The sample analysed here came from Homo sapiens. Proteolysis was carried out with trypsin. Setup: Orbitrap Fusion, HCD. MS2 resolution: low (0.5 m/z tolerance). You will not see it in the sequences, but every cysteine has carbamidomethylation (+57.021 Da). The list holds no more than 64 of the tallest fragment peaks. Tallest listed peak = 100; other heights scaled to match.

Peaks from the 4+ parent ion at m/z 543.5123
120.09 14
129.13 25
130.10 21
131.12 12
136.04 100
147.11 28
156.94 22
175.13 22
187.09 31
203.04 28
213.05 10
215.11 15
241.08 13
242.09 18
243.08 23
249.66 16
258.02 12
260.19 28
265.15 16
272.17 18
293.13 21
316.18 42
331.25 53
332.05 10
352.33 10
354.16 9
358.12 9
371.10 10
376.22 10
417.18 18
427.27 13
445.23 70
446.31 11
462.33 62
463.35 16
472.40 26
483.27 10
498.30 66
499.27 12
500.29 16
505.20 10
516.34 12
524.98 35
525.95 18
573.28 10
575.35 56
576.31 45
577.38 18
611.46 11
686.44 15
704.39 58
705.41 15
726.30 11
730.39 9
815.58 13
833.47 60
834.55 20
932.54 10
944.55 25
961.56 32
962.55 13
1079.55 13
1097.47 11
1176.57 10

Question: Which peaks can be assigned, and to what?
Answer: 129.13 y1-H2O+ | 136.04 Imm-Y | 147.11 y1+ | 175.13 a2+ | 203.04 b2+ | 260.19 y2+ | 316.18 b3+ | 331.25 y3+ | 417.18 a4+ or y7++ | 427.27 b4-H2O+ | 445.23 b4+ | 446.31 b4+ isotope | 462.33 y4+ | 463.35 y4+ isotope | 575.35 y5+ | 686.44 y6-H2O+ | 704.39 y6+ | 705.41 y6+ isotope | 833.47 y7+ | 834.55 y7+ isotope | 961.56 y8+ | 962.55 y8+ isotope | 1097.47 b9+

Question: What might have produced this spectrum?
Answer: SDLEMQYETLQEELMALK
Match confidence: 99%

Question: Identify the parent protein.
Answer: Keratin, type I cytoskeletal 9 (KRT9, P35527), residues 272 to 289.

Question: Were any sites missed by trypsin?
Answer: None were missed.